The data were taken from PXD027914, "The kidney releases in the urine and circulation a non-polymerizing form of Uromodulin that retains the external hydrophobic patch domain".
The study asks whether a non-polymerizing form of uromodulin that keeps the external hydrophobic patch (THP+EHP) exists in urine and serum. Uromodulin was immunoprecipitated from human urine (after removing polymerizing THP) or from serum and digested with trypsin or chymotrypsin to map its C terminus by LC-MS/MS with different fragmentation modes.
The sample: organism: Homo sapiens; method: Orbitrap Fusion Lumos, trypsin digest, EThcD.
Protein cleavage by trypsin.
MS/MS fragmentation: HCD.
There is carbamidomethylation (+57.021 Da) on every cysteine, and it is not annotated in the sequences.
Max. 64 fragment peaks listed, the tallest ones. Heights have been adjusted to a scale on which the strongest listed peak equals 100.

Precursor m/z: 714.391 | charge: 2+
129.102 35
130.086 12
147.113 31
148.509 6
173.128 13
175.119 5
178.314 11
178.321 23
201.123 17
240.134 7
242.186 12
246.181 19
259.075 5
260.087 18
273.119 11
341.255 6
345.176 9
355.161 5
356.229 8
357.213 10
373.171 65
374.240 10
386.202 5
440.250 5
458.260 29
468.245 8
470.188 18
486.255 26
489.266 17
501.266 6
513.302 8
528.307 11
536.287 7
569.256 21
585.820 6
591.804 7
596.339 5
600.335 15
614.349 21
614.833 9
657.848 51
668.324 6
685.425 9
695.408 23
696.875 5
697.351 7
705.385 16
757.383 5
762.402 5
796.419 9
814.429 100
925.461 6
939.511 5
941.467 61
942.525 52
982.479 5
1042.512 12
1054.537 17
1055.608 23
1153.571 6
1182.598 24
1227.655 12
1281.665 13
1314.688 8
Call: LSGDLKVPEDQVK (confidence 99%)
Modified residues: none
Monoisotopic mass: 1426.7668 Da
Share of listed intensity explained: 78%
Bond coverage: 11 of 12
Neutral mass: 1426.767 Da
Stretches of unproven order: P8-E9
Peak assignments:
y1: 147.113
y2: 246.181
y3: 374.240
y4: 489.266
y7: 814.429
y8: 942.525
y9: 1055.608
y9++: 528.307
y10++: 585.820
y11: 1227.655
y12: 1314.688
y12++: 657.848
b2: 201.123
b4: 373.171
b5: 486.255
b6: 614.349
b7++: 357.213
b9: 939.511
b10: 1054.537
b11: 1182.598
b11++: 591.804
b12: 1281.665
y1-H2O: 129.102
y1-NH3: 130.086
y3-H2O: 356.229
y6-H2O: 697.351
y7-H2O: 796.419
b3-H2O: 240.134
b4-H2O: 355.161
b5-H2O: 468.245
b6-H2O: 596.339
b7-H2O: 695.408
a2: 173.128
a4: 345.176
a5: 458.260
p-H2O++: 705.385
internal LK: 242.186
internal SGD: 260.087
internal LKV: 341.255
internal PEDQ: 470.188
internal PEDQV: 569.256